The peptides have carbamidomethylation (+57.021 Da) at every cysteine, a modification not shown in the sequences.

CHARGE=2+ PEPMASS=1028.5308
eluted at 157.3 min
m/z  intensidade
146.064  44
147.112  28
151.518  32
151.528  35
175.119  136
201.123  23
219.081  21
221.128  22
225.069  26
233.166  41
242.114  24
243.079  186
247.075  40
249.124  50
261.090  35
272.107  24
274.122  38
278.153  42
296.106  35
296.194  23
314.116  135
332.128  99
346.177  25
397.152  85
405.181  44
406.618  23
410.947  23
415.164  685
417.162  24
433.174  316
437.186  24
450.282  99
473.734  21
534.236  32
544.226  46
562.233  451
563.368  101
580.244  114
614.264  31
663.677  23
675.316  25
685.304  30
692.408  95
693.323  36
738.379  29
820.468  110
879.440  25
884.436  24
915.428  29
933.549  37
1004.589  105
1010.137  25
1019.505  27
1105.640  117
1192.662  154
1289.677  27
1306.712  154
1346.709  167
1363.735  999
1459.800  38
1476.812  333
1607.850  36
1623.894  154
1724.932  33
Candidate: [Delta:H(2)C(2)]-M[Oxidation]SATFIGNSTAIQELFKR (90%)
Modified residues: an acetaldehyde adduct on the N-terminus and oxidation on M1
Calculated mass: 2055.0459 Da
Mass error: +0.6 ppm
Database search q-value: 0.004
Order taken from the database: M1-S2, F16-K17
Peaks accounted for: a1 (146.064), y1 (175.119), internal TF-CO (221.128), b2-H2O (243.079), internal TF (249.124), b2 (261.090), b3-H2O (314.116), b3 (332.128), a4 (405.181), b4-H2O (415.164), b4 (433.174), y3 (450.282), b5-H2O (562.233), y4 (563.368), b5 (580.244), b6-H2O (675.316), y5 (692.408), b6 (693.323), y6 (820.468), y7 (933.549), y8 (1004.589), y9 (1105.640), y10 (1192.662), y11-NH3 (1289.677), y11 (1306.712), y12-NH3 (1346.709), y12 (1363.735), y13-NH3 (1459.800), y13 (1476.812), y14 (1623.894), y15 (1724.932)

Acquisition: Biological source: Mus musculus. Sample conditions: material: whole brain lysate immunoprecipitate; treatment: control IgG IP; extract: gel plug in-gel tryptic digest. The protein sample was treated with trypsin for digestion. Setup: Q Exactive Plus, HCD.